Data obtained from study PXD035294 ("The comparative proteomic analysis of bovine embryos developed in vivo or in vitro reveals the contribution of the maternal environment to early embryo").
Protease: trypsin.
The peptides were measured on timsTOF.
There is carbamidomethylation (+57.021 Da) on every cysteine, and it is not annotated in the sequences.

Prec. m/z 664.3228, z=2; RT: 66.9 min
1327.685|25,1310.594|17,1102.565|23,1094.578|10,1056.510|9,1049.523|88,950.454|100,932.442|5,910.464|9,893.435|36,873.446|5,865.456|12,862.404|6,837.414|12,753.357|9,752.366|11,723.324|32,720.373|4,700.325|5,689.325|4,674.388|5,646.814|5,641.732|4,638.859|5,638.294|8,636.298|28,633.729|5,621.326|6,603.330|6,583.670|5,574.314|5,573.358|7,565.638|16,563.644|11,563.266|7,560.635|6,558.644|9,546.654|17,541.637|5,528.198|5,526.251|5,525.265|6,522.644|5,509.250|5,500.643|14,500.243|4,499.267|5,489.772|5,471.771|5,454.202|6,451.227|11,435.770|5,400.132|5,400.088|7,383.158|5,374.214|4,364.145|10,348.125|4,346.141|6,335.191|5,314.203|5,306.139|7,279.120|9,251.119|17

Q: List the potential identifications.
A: MFVGGLSWDTSK
Reliability: confident, 99%
Also possible: none found

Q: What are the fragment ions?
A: 335.19 y3; 636.30 y5; 723.32 y6; 893.44 y8; 950.45 y9; 1049.52 y10; 525.27 y10^2; 932.44 y9-H2O; 251.12 a2

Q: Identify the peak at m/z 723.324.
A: The peak at m/z 723.324 is y6: the last 6 residues (SWDTSK), charge 1+.

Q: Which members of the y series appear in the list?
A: y3, y5, y6, y8, y9 and y10.

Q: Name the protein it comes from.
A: Heterogeneous nuclear ribonucleoprotein A/B (HNRNPAB, A0A3Q1LZD9), residues 72 to 83.